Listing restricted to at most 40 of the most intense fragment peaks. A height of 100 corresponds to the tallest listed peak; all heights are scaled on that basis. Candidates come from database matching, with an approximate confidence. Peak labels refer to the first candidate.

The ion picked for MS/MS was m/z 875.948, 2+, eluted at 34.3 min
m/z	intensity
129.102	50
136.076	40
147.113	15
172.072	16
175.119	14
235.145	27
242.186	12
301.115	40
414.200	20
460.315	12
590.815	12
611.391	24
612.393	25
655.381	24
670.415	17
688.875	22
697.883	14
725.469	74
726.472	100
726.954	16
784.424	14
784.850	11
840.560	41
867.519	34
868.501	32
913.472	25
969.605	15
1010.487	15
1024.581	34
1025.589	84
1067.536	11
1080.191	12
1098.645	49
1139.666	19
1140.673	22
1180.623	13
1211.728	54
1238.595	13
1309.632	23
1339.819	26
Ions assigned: y1 (175.119); y8 (1010.487); y10 (1238.595); y11 (1309.632); Imm-Y (136.076)
Hits:
#1 ALTGVADIELEDYSVR (prob. 90%)
Molecular formula: C76H123N19O28; Theoretical neutral mass: 1749.8785 Da; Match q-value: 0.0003; Protein match: Putative (R)-citramalate synthase CimA (cimA, Q6LYH3); Location: 429-444; Measured neutral mass: 1749.881 Da; Order taken from the database: A1-V5, D7-I8, E9-V15

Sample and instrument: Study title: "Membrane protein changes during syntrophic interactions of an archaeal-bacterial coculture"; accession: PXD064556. The study covers Nitratidesulfovibrio vulgaris str. Hildenborough and Methanococcus maripaludis S2. The sample: treatment: monoculture; material: whole cells; medium: CCMA medium, anaerobic, 37 °C; time: stationary phase. Proteins were proteolysed with trypsin. Mass spectrometer Orbitrap Exploris 480, fragmentation HCD.